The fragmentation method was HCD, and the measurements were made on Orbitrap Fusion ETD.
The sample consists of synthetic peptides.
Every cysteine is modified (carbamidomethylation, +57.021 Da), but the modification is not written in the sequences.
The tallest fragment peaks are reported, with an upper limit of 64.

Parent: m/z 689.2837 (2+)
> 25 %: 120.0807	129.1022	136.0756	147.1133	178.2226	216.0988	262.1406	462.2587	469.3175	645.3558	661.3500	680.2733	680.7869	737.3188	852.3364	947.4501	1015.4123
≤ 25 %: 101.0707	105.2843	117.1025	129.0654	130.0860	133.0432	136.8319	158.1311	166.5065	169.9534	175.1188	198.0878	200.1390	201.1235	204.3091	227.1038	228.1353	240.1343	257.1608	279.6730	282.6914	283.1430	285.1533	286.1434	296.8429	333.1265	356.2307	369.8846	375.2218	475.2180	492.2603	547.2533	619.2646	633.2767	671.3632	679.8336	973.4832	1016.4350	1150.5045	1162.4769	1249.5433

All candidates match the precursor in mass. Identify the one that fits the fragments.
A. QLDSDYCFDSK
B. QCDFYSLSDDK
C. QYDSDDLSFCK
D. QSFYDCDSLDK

D: QSFYDCDSLDK.

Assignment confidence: very high
Ion assignments:
mz,ion
101.0707,a1
120.0807,imm F
129.1022,y1-H2O
130.0860,y1-NH3
133.0432,imm C(cam)
136.0756,imm Y
147.1133,y1
198.0878,b2-H2O
201.1235,int. SL
216.0988,b2
262.1406,y2
375.2218,y3
462.2587,y4
680.2733,prec-H2O++
737.3188,y6
852.3364,y7
1015.4123,y8
1162.4769,y9